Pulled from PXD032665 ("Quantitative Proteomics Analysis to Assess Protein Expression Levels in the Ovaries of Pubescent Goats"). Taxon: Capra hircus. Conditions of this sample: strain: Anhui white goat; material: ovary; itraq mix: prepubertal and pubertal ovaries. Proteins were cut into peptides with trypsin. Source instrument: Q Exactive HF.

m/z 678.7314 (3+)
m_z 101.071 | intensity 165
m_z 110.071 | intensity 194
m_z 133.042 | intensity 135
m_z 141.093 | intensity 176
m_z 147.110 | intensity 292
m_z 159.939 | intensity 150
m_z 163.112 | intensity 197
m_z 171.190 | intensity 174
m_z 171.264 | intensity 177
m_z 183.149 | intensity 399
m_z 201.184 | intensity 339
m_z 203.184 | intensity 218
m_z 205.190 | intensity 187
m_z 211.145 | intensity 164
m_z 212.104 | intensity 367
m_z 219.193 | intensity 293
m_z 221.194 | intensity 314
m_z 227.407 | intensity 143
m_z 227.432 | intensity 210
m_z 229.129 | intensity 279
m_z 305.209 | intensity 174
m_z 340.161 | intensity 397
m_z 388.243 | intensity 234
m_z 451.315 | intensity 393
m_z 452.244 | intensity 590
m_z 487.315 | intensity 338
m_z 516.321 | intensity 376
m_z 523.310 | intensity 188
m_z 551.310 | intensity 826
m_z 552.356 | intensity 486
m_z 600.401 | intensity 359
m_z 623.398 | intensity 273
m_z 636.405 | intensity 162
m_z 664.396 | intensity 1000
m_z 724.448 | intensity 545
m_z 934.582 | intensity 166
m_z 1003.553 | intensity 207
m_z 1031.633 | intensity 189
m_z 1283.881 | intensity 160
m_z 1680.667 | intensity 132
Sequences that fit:
1. [iTRAQ8plex]-M[Oxidation]VIPNQPPLTATK[iTRAQ8plex] [99%]
Precursor mass error: -4.0 ppm | Bond coverage: 9 of 12 | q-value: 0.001 | Neutral mass: 2033.172 Da
Annotation:
m_z 101.071 | intensity 165 | label imm Q
m_z 110.071 | intensity 194 | label unassigned
m_z 133.042 | intensity 135 | label unassigned
m_z 141.093 | intensity 176 | label unassigned
m_z 147.110 | intensity 292 | label unassigned
m_z 159.939 | intensity 150 | label unassigned
m_z 163.112 | intensity 197 | label unassigned
m_z 171.190 | intensity 174 | label unassigned
m_z 171.264 | intensity 177 | label unassigned
m_z 183.149 | intensity 399 | label int. IP-CO
m_z 201.184 | intensity 339 | label unassigned
m_z 203.184 | intensity 218 | label unassigned
m_z 205.190 | intensity 187 | label unassigned
m_z 211.145 | intensity 164 | label int. IP
m_z 212.104 | intensity 367 | label unassigned
m_z 219.193 | intensity 293 | label unassigned
m_z 221.194 | intensity 314 | label unassigned
m_z 227.407 | intensity 143 | label unassigned
m_z 227.432 | intensity 210 | label unassigned
m_z 229.129 | intensity 279 | label unassigned
m_z 305.209 | intensity 174 | label intact tag
m_z 340.161 | intensity 397 | label int. PNQ
m_z 388.243 | intensity 234 | label unassigned
m_z 451.315 | intensity 393 | label y1
m_z 452.244 | intensity 590 | label b1
m_z 487.315 | intensity 338 | label b2-CH4SO
m_z 516.321 | intensity 376 | label y7²⁺
m_z 523.310 | intensity 188 | label unassigned
m_z 551.310 | intensity 826 | label b2
m_z 552.356 | intensity 486 | label y2
m_z 600.401 | intensity 359 | label b3-CH4SO
m_z 623.398 | intensity 273 | label y3
m_z 636.405 | intensity 162 | label a3
m_z 664.396 | intensity 1000 | label b3
m_z 724.448 | intensity 545 | label y4
m_z 934.582 | intensity 166 | label y6
m_z 1003.553 | intensity 207 | label b6
m_z 1031.633 | intensity 189 | label y7
m_z 1283.881 | intensity 160 | label unassigned
m_z 1680.667 | intensity 132 | label unassigned